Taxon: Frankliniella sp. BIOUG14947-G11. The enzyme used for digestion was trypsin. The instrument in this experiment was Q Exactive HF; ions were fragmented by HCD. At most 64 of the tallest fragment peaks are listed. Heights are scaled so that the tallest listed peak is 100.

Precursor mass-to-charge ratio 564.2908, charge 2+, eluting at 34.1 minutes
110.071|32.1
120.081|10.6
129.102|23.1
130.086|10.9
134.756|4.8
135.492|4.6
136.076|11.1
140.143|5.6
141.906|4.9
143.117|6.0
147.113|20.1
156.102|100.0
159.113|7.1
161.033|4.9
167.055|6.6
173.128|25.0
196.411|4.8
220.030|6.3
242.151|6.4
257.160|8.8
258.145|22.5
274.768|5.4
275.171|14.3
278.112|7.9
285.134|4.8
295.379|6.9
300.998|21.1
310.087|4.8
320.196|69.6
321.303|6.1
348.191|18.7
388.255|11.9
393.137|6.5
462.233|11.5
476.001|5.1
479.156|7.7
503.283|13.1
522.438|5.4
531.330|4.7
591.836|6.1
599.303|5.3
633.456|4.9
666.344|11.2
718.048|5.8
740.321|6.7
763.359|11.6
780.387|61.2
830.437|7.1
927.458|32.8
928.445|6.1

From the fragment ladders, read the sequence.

For the precursor at m/z 564.2908 in charge state 2+, the neutral mass is 1126.567 Da.

y series, read from the C-terminus, starting from water plus a proton (19.018):
y1 147.113: +128.095 = K
y2 275.171: +128.058 = Q
y3 388.255: +113.084 = L/I
y4 503.283: +115.028 = D
y5 666.344: +163.061 = Y
y6 780.387: +114.043 = N
y7 927.458: +147.071 = F
From the final y ion to the full peptide (MH+): 200.12 = a gap (could be L/I + S, or T + V, in either order)

b series, read from the N-terminus, beginning at a proton (1.007):
b(n) 348.191: +347.184 = a gap, left open
b(n) 462.233: +114.042 = N
b(n) 740.321: +278.088 = a gap (could be D + Y, or M + M(+15.99), in either order)
How far from the last b ion to MH+ minus water? 369.24 = a gap, left open

Reading, N- to C-terminus: [200.12]FNYDLQK (unresolved stretches are given as masses). Mass does not tell L from I, so L stands for either.

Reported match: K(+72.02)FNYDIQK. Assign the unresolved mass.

Gap 200.12 -> K(+72.02) (200.116)
Its calculated mass is 1126.566 Da, and the precursor gives 1126.567.

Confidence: 90%
Interpreted peaks: 320.20 a(2), 780.39 y(6), 927.46 y(7), 173.13 a(1), 129.10 y(1)-H2O, 258.15 y(2)-NH3, 147.11 y(1), 348.19 b(2), 275.17 y(2), 503.28 y(4), 388.26 y(3), 763.36 y(6)-NH3, 462.23 b(3), 666.34 y(5), 136.08 imm Y, 130.09 y(1)-NH3, 120.08 imm F, 257.16 y(2)-H2O, 278.11 NY internal, 740.32 b(5), 393.14 NYD internal, 242.15 IQ internal